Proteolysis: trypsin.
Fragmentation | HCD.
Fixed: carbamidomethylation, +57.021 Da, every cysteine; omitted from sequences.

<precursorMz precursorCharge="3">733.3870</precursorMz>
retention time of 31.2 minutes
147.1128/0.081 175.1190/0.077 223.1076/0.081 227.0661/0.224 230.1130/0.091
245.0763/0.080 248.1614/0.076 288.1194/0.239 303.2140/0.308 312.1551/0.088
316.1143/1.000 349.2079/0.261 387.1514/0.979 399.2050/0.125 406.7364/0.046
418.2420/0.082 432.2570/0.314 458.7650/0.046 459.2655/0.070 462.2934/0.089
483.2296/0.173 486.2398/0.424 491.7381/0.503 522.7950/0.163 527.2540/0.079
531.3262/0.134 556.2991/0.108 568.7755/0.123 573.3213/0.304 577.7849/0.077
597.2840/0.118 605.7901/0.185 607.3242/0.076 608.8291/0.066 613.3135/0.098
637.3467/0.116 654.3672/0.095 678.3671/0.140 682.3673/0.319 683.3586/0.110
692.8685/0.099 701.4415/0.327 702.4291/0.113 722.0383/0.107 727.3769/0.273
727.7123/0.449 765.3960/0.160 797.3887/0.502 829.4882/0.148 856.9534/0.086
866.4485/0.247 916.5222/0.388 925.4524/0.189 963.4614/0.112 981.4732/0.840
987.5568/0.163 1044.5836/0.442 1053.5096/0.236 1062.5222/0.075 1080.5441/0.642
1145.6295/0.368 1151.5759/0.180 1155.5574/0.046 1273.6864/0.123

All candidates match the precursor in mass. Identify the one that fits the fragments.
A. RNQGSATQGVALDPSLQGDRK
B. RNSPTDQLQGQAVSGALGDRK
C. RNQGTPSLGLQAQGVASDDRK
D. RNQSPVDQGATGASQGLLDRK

Selected: D, RNQSPVDQGATGASQGLLDRK.

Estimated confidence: 90%
Matched peaks:
y1 147.1128
int GAT 230.1130
y2 303.2140
int PVD 312.1551
b3 399.2050
y7-NH3++ 406.7364
y3 418.2420
y8++ 458.7650
b9-NH3++ 483.2296
b4 486.2398
b9++ 491.7381
y10++ 522.7950
b10++ 527.2540
y4 531.3262
b11-H2O++ 568.7755
y11++ 573.3213
b11++ 577.7849
b12-H2O++ 597.2840
y12++ 608.8291
y13++ 637.3467
a6 654.3672
b6 682.3673
y14-NH3++ 692.8685
y6 701.4415
precursor-H2O+++ 727.3769
precursor-NH3+++ 727.7123
b7 797.3887
y7 829.4882
y17++ 856.9534
y8 916.5222
b8 925.4524
y9 987.5568
y10 1044.5836
b10 1053.5096
y11 1145.6295
y13 1273.6864